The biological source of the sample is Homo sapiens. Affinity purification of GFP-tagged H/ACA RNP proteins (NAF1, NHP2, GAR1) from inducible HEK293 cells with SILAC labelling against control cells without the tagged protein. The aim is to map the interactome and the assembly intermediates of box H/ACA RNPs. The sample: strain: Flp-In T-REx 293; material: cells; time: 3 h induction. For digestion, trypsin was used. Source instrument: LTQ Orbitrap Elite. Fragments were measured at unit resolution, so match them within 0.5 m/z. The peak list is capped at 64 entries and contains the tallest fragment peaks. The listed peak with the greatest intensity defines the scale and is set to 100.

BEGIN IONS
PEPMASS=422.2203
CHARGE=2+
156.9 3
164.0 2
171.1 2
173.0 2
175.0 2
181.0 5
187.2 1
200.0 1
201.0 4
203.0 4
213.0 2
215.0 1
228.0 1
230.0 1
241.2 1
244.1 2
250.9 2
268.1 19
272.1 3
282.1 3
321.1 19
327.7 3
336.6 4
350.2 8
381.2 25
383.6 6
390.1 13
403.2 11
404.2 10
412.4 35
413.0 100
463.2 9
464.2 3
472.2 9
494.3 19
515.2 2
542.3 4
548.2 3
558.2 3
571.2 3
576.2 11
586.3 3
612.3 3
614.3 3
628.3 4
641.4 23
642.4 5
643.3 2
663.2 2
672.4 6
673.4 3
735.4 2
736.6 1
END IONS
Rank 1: SDM(+15.99)LLSR(+6.02) [99%]
Mods: oxidation on M3 and a heavy SILAC label on R7 | Elemental formula: C27[13C]6H60N10O13S | Error: -0.3 ppm | From protein: Protein NipSnap homolog 2 (NIPSNAP2, O75323) | Location: 158-164 | Protein's organism: Homo sapiens | Observed mass: 842.426 Da | Order taken from the database: S1-D2
Peak assignments:
175.0 a2
181.0 y1
203.0 b2
268.1 y2
321.1 y5^2+
350.2 b3
381.2 y3
413.0 p-H2O^2+
463.2 b4
464.2 b4 isotope
494.3 y4
548.2 a5
558.2 b5-H2O
576.2 b5
641.4 y5
642.4 y5 isotope
663.2 b6